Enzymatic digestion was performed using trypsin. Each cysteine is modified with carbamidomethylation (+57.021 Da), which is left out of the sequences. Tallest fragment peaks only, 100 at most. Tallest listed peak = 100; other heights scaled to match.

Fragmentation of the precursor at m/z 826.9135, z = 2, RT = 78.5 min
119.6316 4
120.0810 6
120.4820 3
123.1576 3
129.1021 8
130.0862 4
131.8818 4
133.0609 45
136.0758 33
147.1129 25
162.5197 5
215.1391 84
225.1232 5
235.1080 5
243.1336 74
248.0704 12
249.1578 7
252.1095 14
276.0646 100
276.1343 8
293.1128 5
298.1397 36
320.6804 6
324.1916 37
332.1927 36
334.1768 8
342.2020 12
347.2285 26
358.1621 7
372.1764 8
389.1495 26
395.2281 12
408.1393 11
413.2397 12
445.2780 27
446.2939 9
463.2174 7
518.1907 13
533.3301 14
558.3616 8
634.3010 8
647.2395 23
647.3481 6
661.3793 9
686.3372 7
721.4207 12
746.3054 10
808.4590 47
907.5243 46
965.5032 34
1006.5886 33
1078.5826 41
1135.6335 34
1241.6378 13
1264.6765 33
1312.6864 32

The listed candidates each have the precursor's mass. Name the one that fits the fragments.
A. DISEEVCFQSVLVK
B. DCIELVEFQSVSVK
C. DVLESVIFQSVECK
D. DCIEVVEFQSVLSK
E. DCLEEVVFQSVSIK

Best fit: E
Matched fragment ions of the b and y series: 1 for A, 7 for B, 1 for C, 11 for D and 15 for E.

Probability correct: 99%
Fragment matches:
  276.0646 b2
  215.1391 internal-LE-CO
  243.1336 internal-LE
  808.4590 y7
  907.5243 y8
  1135.6335 y10
  1264.6765 y11
  1006.5886 y9
  389.1495 b3
  347.2285 y3
  147.1129 y1
  647.2395 b5
  533.3301 y5
  518.1907 b4
  248.0704 a2
  746.3054 b6
  661.3793 y6
  446.2939 y4
  129.1021 y1-H2O
  372.1764 internal-LEE
  276.1343 internal-FQ
  358.1621 internal-EEV
  120.0810 F immonium
  225.1232 internal-LE-H2O
  130.0862 y1-NH3